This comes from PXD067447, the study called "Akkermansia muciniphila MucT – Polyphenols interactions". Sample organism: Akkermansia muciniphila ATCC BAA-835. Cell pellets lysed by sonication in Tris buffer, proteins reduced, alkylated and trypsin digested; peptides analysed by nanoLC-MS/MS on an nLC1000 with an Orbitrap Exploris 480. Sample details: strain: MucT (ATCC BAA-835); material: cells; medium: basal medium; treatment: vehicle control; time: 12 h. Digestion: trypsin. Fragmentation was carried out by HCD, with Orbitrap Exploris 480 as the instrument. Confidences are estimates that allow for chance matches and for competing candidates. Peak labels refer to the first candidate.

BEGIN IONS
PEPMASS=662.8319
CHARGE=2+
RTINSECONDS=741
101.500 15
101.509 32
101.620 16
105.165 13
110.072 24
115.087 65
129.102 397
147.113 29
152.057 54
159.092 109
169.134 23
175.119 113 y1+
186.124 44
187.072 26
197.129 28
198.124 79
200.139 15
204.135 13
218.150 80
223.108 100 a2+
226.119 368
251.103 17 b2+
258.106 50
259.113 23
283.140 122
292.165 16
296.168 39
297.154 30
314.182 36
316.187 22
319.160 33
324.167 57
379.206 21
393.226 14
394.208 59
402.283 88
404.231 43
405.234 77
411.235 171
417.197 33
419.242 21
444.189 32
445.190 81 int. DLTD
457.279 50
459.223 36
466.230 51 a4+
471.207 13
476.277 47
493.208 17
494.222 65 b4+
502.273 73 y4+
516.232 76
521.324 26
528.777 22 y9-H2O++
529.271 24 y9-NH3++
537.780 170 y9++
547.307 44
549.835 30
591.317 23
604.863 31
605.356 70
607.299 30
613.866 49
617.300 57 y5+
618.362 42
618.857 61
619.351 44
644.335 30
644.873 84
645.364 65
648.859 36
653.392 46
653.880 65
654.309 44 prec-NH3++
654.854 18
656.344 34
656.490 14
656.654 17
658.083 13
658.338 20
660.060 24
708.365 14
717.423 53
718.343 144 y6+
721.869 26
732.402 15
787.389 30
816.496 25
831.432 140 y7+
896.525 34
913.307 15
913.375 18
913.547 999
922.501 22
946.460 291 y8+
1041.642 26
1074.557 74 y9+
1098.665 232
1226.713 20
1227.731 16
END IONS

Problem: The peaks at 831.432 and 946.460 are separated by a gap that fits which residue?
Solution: Spacing 115.028 -> aspartate (D), residue mass 115.027.

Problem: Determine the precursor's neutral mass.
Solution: Neutral mass: 1323.649 Da; formula: (m/z − 1.00728) × 2.

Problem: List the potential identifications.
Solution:
#1 SYKDLTDAQQR (0.99)

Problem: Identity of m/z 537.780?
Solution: The peak at m/z 537.780 is assigned to y9++, which represents the last 9 residues (KDLTDAQQR), charge 2+.